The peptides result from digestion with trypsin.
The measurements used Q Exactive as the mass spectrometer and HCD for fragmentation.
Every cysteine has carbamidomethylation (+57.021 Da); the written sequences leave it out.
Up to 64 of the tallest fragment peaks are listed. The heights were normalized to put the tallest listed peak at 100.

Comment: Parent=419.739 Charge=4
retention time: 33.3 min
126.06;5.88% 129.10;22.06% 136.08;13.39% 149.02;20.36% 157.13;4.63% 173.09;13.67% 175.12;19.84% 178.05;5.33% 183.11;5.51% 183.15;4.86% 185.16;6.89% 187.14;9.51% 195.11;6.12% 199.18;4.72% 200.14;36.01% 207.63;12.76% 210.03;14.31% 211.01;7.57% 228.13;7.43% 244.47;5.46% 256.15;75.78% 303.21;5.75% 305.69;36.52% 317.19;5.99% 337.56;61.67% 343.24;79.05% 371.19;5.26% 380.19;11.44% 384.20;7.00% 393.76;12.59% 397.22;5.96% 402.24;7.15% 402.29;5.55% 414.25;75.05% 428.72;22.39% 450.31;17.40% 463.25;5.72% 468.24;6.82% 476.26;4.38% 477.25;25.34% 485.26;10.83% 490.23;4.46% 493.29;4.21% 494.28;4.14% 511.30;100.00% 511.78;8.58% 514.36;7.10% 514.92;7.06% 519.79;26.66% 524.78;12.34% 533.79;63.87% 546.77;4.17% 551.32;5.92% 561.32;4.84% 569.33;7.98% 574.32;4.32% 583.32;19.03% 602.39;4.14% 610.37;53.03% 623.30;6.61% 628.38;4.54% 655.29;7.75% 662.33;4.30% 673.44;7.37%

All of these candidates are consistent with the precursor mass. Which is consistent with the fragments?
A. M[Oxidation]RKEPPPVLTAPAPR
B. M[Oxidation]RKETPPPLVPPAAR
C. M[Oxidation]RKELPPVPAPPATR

Answer: B
A count of matched b and y ions gives 5 for A, 14 for B and 1 for C.

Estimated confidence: almost certain, 99%
Peak labels: 175.12 = y1+; 195.11 = int(PP); 207.63 = y4++; 256.15 = y5++; 305.69 = y6++; 317.19 = y3+; 371.19 = b6-H2O++; 380.19 = b6++; 397.22 = y4-NH3+; 402.24 = y8-NH3++; 414.25 = y4+; 428.72 = b7++; 468.24 = b8-H2O++; 477.25 = b8++; 494.28 = y5-NH3+; 511.30 = y5+; 524.78 = b9-H2O++; 533.79 = b9++; 574.32 = b10-H2O++; 583.32 = b10++; 610.37 = y6+; 662.33 = b5+